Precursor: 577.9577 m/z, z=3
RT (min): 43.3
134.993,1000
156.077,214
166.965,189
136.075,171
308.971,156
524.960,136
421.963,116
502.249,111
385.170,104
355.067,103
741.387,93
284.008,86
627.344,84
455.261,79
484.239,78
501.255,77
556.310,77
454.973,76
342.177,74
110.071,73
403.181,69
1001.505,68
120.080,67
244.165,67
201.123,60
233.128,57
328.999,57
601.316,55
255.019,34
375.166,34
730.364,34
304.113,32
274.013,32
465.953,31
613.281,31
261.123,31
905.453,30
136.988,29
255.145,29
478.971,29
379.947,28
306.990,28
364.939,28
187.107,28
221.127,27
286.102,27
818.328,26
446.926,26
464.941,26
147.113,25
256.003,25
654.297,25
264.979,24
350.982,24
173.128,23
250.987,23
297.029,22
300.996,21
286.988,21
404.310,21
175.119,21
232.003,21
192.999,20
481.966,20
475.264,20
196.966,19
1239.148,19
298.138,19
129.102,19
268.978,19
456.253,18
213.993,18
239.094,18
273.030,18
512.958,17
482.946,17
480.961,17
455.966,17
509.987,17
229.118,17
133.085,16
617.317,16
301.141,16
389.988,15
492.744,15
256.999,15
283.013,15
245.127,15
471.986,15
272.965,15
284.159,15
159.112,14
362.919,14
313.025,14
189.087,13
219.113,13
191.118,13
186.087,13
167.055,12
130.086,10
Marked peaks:
mz,ion
156.077,y1
255.145,y2
342.177,y3
455.261,y4
556.310,y5
627.344,y6
741.387,y7
1001.505,y9
501.255,y9²⁺
187.107,b2
403.181,b4
502.249,b5
601.316,b6
730.364,b7
492.744,y9-NH3²⁺
385.170,b4-H2O
484.239,b5-H2O
159.112,a2
286.102,internal SDT-H2O
304.113,internal SDT
375.166,internal PYN
110.071,immonium H
136.075,immonium Y
First choice: VSDTVVEPYNATLSVH at M+1 [90%]
Modifications: none
Elemental formula: C76H119N19O27
Monoisotopic mass: 1729.8523 Da
Matched intensity: 32%
Cleavages seen: 12 of 15

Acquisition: Sampled organism(s): Homo sapiens. Frag. method: HCD.